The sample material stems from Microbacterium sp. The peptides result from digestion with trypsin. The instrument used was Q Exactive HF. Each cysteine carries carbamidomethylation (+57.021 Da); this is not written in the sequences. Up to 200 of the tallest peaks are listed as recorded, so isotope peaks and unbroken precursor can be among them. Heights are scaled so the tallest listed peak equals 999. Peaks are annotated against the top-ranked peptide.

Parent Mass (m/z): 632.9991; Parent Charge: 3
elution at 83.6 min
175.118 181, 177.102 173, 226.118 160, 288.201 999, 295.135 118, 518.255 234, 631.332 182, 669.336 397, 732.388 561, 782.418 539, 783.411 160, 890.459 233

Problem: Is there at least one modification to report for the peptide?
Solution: No.

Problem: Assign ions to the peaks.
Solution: 175.118 y1, 288.201 y2, 518.255 y4, 631.332 y5, 732.388 y6, 890.459 y8, 669.336 b6, 782.418 b7, 177.102 a2, 226.118 internal PQ

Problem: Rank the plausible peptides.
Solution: GFEVHVLPQSATIDDIR (99%)

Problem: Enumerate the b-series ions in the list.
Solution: b6 and b7.

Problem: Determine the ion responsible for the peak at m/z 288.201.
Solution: m/z: 288.201 | Ion: y2 | Description: the last 2 residues (IR), charge 1+